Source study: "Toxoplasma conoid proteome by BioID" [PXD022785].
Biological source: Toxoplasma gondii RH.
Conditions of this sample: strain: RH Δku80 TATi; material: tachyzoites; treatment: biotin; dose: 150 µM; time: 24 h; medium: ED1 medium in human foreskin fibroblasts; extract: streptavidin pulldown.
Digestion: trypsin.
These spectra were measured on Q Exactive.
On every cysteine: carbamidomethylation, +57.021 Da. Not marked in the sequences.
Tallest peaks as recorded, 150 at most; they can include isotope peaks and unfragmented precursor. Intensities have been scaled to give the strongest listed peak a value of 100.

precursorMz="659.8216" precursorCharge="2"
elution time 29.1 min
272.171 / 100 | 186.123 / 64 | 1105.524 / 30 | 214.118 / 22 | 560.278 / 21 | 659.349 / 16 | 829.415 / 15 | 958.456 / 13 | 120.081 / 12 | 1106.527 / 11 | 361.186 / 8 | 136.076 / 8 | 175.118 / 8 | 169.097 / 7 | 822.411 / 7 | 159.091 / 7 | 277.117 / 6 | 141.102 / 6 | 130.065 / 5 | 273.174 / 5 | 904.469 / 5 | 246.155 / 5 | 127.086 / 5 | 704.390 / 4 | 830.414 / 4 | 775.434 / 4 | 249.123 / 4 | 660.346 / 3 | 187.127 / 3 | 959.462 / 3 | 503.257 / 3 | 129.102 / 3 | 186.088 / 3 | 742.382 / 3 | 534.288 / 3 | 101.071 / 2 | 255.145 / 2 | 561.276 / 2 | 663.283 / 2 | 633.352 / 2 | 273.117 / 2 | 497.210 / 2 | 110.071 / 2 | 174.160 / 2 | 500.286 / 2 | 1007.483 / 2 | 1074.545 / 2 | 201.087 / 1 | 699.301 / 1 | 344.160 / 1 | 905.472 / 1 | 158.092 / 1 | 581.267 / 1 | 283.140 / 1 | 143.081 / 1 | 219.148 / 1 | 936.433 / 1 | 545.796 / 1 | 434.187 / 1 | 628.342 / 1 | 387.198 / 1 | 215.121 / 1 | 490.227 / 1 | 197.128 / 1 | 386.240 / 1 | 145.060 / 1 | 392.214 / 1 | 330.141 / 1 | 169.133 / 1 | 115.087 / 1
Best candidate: NVFESNQIDPR
Confidence: 0.99
Not ruled out: -
PTMs: none
Formula: C56H87N17O20
Precursor error: -2.0 ppm
Explained intensity: 68%
Cleavages seen: 9 of 10
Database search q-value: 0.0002
Organism: Toxoplasma gondii
Residues the ladder does not order: N1-V2
Peak annotations:
y1: 175.118
y2: 272.171
y3: 387.198
y4: 500.286
y5: 628.342
y6: 742.382
y7: 829.415
y8: 958.456
y9: 1105.524
b2: 214.118
b3: 361.186
b4: 490.227
y1-NH3: 158.092
y2-NH3: 255.145
b3-NH3: 344.160
a2: 186.123
int. FE-CO: 249.123
int. FE: 277.117
int. SNQ: 330.141
Imm-Q: 101.071
Imm-F: 120.081
a2 iso1: 187.127
b2 iso1: 215.121
y2 iso1: 273.174
y7 iso1: 830.414
y8 iso1: 959.462
y9 iso1: 1106.527